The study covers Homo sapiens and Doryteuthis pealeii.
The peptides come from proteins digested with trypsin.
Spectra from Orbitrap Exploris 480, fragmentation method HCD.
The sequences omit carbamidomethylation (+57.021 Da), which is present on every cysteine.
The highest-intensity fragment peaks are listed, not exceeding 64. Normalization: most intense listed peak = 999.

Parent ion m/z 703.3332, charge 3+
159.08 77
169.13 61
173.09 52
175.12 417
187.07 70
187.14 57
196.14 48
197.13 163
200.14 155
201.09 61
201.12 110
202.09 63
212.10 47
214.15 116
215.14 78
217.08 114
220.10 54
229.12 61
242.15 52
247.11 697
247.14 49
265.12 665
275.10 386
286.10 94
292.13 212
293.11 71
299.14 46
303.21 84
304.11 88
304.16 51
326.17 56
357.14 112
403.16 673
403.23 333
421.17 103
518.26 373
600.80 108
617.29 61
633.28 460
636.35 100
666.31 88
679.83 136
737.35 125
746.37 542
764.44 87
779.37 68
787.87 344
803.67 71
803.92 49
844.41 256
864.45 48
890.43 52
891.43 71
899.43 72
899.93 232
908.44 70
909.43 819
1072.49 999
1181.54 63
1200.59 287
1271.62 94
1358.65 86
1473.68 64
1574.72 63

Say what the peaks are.
- 175.12: y1
- 304.16: y2
- 403.23: y3
- 518.26: y4
- 633.28: y5
- 746.37: y6
- 909.43: y7
- 1072.49: y8
- 1200.59: y9
- 600.80: y9^2
- 1271.62: y10
- 1358.65: y11
- 679.83: y11^2
- 1473.68: y12
- 737.35: y12^2
- 1574.72: y13
- 787.87: y13^2
- 844.41: y14^2
- 908.44: y15^2
- 293.11: b2
- 421.17: b3
- 891.43: y7-H2O
- 899.43: y15-H2O^2
- 899.93: y15-NH3^2
- 275.10: b2-H2O
- 403.16: b3-H2O
- 617.29: b5-H2O
- 1181.54: b10-H2O
- 265.12: a2
- 159.08: int. SA
- 187.14: int. LT-CO
- 197.13: int. LT-H2O
- 200.14: int. AK
- 201.12: int. LD-CO
- 214.15: int. QL-CO
- 215.14: int. LT
- 217.08: int. TD
- 229.12: int. LD
- 242.15: int. QL
- 286.10: int. TDS-H2O
- 292.13: int. YQ
- 304.11: int. TDS

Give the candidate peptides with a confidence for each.
EYQLTDSAKYYLDDVER
Conf.: near certain

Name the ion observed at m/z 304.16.
The peak at m/z 304.16 is the ion y2, which here means the last 2 residues (ER), charge 1+.

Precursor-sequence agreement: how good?
Against the calculated m/z of 703.3321, the error is +1.5 ppm.

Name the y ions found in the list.
y1, y2, y3, y4, y5, y6, y7, y8, y9, y10, y11, y12, y13, y14 and y15.

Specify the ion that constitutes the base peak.
m/z 1072.49 is due to y8, that is, the last 8 residues (YYLDDVER), charge 1+.